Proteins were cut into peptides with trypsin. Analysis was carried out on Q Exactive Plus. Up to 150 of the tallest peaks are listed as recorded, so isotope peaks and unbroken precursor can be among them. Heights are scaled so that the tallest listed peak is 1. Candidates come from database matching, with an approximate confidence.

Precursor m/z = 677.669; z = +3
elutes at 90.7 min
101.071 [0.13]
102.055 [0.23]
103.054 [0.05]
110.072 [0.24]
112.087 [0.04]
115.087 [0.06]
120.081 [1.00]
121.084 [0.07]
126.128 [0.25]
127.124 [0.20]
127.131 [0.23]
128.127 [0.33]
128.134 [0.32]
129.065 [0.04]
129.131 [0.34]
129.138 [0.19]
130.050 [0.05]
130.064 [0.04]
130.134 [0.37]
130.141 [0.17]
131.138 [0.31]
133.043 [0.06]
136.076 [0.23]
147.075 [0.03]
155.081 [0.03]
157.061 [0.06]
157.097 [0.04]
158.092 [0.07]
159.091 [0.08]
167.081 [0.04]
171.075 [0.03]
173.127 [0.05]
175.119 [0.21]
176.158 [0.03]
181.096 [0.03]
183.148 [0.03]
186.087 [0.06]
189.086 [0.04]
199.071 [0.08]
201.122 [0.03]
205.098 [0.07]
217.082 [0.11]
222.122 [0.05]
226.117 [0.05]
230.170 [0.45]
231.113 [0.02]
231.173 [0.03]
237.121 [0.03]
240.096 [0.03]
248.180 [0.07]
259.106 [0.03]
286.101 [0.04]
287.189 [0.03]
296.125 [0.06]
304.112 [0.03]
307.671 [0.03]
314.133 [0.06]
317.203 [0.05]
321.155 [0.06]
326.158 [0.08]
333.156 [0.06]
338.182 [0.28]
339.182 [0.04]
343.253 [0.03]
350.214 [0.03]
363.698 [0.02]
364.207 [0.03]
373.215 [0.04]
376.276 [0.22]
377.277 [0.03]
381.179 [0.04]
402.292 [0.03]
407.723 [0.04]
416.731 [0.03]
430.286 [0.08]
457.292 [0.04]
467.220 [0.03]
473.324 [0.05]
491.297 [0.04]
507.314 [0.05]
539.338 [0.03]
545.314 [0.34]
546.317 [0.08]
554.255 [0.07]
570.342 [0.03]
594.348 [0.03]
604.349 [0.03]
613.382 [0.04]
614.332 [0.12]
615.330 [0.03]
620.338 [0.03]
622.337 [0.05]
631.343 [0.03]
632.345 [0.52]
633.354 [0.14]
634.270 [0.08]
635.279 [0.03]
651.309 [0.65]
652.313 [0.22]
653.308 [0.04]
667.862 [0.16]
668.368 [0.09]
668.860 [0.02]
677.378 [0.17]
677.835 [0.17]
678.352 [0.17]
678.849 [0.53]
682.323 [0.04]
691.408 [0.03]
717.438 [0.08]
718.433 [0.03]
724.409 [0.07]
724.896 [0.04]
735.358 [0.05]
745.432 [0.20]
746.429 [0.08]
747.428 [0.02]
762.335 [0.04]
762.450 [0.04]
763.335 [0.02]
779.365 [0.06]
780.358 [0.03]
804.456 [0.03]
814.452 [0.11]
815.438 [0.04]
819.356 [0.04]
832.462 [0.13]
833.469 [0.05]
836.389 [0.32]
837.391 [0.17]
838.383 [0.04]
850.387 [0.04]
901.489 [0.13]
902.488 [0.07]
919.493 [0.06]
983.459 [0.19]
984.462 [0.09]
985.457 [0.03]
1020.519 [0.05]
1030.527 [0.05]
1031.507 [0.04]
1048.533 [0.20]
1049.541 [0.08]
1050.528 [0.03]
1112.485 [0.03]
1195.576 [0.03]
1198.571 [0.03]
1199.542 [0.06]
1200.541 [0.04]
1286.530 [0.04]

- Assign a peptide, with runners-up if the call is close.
  (+229.16)-SLDSLSSEFGQPSEYR
Confidence: 99%

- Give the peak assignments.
  m/z 175.119: y1 +R
m/z 338.182: y2 +Y
m/z 467.220: y3 +E
m/z 554.255: y4 +S
m/z 651.309: y5 +P
m/z 326.158: y5++
m/z 779.365: y6 +Q
m/z 836.389: y7 +G
m/z 983.459: y8 +F
m/z 1199.542: y10 +SE
m/z 317.203: b1 +(+229.16)-S
m/z 430.286: b2 +L
m/z 545.314: b3 +D
m/z 632.345: b4 +S
m/z 745.432: b5 +L
m/z 832.462: b6 +S
m/z 919.493: b7 +S
m/z 1048.533: b8 +E
m/z 158.092: y1-NH3
m/z 321.155: y2-NH3
m/z 762.335: y6-NH3
m/z 381.179: y6-H2O++
m/z 819.356: y7-NH3
m/z 614.332: b4-H2O
m/z 814.452: b6-H2O
m/z 901.489: b7-H2O
m/z 1030.527: b8-H2O
m/z 402.292: a2
m/z 604.349: a4
m/z 717.438: a5
m/z 173.127: int(SL-CO)
m/z 186.087: int(GQ)
m/z 189.086: int(SE-CO)
m/z 199.071: int(SE-H2O)
m/z 201.122: int(SL)
m/z 205.098: int(FG)
m/z 217.082: int(SE)
m/z 226.117: int(QP)
m/z 286.101: int(SSE-H2O)
m/z 296.125: int(PSE-H2O)
m/z 304.112: int(SSE)
m/z 314.133: int(PSE)
m/z 333.156: int(FGQ)
m/z 101.071: immonium Q
m/z 102.055: immonium E
m/z 112.087: immonium R-NH3
m/z 120.081: immonium F
m/z 136.076: immonium Y
m/z 230.170: whole tag
m/z 126.128: tag reporter
m/z 127.124: tag reporter
m/z 127.131: tag reporter
m/z 128.127: tag reporter
m/z 128.134: tag reporter
m/z 129.131: tag reporter
m/z 129.138: tag reporter
m/z 130.134: tag reporter
m/z 130.141: tag reporter
m/z 131.138: tag reporter
m/z 121.084: immonium F 13C
m/z 231.173: whole tag 13C
m/z 546.317: b3 13C
m/z 615.330: b4-H2O 13C
m/z 633.354: b4 13C
m/z 652.313: y5 13C
m/z 746.429: b5 13C
m/z 747.428: b5 13C2
m/z 763.335: y6-NH3 13C
m/z 833.469: b6 13C
m/z 837.391: y7 13C
m/z 902.488: b7-H2O 13C
m/z 984.462: y8 13C
m/z 985.457: y8 13C2
m/z 1049.541: b8 13C
m/z 1200.541: y10 13C

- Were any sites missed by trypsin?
  No site was missed.